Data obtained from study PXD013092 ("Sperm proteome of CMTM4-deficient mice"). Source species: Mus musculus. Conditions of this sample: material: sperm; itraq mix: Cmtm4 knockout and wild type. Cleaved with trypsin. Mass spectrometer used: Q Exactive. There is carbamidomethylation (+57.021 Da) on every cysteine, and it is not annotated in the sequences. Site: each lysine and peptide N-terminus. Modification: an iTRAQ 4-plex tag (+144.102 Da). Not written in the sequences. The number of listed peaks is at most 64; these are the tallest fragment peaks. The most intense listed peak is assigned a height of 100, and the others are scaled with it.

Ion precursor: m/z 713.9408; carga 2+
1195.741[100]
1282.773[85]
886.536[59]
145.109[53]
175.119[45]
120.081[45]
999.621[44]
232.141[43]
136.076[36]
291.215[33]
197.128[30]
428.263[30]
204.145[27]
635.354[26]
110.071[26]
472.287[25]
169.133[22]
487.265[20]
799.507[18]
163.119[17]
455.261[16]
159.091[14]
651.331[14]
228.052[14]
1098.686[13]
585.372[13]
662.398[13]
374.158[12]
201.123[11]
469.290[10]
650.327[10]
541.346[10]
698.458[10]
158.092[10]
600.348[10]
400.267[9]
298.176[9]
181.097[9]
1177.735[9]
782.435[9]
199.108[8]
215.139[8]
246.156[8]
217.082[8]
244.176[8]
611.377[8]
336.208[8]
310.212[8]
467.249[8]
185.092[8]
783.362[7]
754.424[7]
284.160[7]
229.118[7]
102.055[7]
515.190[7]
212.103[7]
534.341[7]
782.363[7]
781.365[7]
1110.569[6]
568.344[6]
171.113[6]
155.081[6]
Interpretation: SPVLSTLLPSLR (99%)
Protein match: Protein phosphatase 1 regulatory subunit 36 (Ppp1r36, D3Z0R2)
Position in protein: 304-315
Protein's organism: Mus musculus
Neutral mass: 1425.867 Da
Order taken from the database: P9-L11
Annotated peaks: 1195.741 is y(11), 886.536 is y(8), 145.109 is whole tag, 175.119 is y(1), 999.621 is y(9), 232.141 is b(1), 197.128 is int PV, 428.263 is b(3), 204.145 is a(1), 472.287 is y(4), 169.133 is int PV-28, 799.507 is y(7), 455.261 is y(4)-17, 1098.686 is y(10), 585.372 is y(5), 201.123 is int LS, 541.346 is b(4), 698.458 is y(6), 158.092 is y(1)-17, 400.267 is a(3), 298.176 is int LPS, 1177.735 is y(11)-18, 215.139 is int TL, 611.377 is int PVLSTL, 310.212 is int PVL, 185.092 is int PS, 568.344 is y(5)-17